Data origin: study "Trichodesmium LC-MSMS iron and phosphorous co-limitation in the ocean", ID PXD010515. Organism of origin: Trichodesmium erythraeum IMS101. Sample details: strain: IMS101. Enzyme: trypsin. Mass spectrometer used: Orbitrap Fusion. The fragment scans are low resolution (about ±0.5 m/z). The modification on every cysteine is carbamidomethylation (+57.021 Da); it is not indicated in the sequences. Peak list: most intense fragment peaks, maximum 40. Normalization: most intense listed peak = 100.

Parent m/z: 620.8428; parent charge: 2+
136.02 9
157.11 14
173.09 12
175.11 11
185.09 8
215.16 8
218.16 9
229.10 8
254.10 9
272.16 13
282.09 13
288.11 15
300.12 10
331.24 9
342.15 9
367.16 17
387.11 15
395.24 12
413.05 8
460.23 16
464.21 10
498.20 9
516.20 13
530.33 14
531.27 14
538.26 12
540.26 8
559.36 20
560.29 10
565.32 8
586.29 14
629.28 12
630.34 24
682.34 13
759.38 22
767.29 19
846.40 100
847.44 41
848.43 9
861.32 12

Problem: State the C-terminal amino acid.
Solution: Lysine [K].

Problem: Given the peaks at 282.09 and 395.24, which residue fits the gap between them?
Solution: The separation is 113.15, consistent with leucine or isoleucine (L/I) at residue mass 113.08.

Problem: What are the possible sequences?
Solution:
1. [Gln->pyro-Glu]-QVAISEAVELAK (confident, 99%)

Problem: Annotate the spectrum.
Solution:
218.16	y2
254.10	a3
282.09	b3
331.24	y3
367.16	a4
395.24	b4
460.23	y4
464.21	b5-18
559.36	y5
565.32	y11^2
630.34	y6
682.34	b7
759.38	y7
846.40	y8
847.44	y8 M+1